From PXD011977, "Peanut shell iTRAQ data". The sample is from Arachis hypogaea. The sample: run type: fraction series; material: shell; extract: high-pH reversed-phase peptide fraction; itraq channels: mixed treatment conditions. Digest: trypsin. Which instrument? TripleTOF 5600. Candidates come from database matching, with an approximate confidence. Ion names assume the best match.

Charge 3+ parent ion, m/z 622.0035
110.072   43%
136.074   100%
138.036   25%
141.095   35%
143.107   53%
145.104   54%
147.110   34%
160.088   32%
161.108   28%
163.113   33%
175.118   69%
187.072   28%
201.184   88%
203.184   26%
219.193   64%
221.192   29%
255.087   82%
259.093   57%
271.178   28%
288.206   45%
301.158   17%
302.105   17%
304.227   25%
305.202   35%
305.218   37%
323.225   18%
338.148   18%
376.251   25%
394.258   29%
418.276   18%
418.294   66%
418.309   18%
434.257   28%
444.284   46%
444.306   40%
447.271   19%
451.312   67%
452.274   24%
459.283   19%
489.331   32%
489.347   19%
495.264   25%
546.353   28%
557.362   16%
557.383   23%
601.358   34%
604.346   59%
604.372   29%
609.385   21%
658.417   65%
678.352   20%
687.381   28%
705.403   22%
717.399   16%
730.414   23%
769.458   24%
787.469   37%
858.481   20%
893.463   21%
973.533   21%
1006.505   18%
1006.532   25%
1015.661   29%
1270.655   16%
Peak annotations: y1 +R = 175.118, y2 +I = 288.206, y4 +GV = 444.284, y5 +L = 557.383, y6 +T = 658.417, y7 +E = 787.469, y9 +DA = 973.533, b1 +(itraq8)-I = 418.294, b2 +A = 489.331, b3 +D = 604.372, b4 +T = 705.403, b7 +ADD = 1006.505, y2-NH3 = 271.178, y7-H2O = 769.458
Putative peptide: (itraq8)-IADTADDAETLGVIR
Estimated confidence: 99%
Modifications: an iTRAQ 8-plex tag on the N-terminus | Share of listed intensity explained: 24% | Taxon: Arachis hypogaea | Precursor neutral mass: 1862.989 Da